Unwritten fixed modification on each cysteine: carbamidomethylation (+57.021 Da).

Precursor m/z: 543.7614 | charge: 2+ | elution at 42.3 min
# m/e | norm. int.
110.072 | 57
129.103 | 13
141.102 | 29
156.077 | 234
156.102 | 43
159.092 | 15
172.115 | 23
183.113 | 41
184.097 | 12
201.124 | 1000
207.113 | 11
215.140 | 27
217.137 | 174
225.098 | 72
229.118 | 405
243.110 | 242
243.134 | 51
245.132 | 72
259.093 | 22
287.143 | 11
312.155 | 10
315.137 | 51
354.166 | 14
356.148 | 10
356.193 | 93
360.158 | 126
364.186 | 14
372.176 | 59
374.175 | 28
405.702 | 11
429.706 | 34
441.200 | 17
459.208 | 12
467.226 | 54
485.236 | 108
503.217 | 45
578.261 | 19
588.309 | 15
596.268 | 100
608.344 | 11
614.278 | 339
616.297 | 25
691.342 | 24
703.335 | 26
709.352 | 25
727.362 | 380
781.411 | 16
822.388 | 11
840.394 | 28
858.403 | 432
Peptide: DIMLEELSH
Match confidence: near certain, 99%
Chemical formula: C46H75N11O17S | Error: +1.8 ppm | Backbone bonds with an ion: 7 of 8 | Source protein: Myozenin-2 (MYOZ2, Q9NPC6) | Organism: Homo sapiens | Precursor neutral mass: 1085.508 Da
Identified fragments: immonium H = 110.07, y1 = 156.08, a2 = 201.12, int. LE-28 = 215.14, int. IM-28 = 217.14, y2-18 = 225.10, b2 = 229.12, y2 = 243.11, int. LE = 243.13, int. IM = 245.13, int. EE = 259.09, int. LEE-18 = 354.17, y3 = 356.19, b3 = 360.16, y6^2+ = 364.19, int. LEE = 372.18, int. MLE = 374.18, y7^2+ = 429.71, int. EELS = 459.21, y4-18 = 467.23, y4 = 485.24, int. MLEE = 503.22, y5-18 = 596.27, y5 = 614.28, y6-18 = 709.35, y6 = 727.36, y7-18 = 840.39, y7 = 858.40

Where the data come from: Source organism: Homo sapiens. How were the ions fragmented? By HCD.